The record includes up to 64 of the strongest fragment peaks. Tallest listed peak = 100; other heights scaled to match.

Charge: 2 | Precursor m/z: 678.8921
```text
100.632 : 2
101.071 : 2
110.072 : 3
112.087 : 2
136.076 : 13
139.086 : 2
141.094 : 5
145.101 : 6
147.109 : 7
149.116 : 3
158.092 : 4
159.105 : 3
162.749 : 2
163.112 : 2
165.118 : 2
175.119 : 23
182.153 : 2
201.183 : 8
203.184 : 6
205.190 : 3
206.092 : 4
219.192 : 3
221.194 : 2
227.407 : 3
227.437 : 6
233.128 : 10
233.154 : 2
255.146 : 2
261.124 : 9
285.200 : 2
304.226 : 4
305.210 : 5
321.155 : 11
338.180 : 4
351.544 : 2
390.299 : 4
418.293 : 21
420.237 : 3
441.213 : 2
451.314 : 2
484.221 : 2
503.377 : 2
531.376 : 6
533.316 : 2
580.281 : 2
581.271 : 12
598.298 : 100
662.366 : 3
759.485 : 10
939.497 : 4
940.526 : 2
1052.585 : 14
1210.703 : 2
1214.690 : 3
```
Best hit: (+304.21)-LLLDPYYR
Assignment confidence: 80%
Other possibilities: (+304.21)-ILLDPYYR [15%]
Leucine and isoleucine cannot be told apart here.
Precursor neutral mass: 1355.770 Da
Peak labels (best match): y1 (175.119) | y2 (338.180) | y4 (598.298) | y7 (939.497) | b1 (418.293) | b2 (531.376) | b4 (759.485) | y1-NH3 (158.092) | y2-NH3 (321.155) | y3-NH3 (484.221) | y4-H2O (580.281) | y4-NH3 (581.271) | a1 (390.299) | a2 (503.377) | R-NH3 immonium (112.087) | Y immonium (136.076) | cleaved tag (305.210)

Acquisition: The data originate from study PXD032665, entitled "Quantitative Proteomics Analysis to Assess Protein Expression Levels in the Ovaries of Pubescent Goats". Material from Capra hircus was analysed. Peptides were generated by digestion with trypsin. The instrument in this experiment was Q Exactive HF.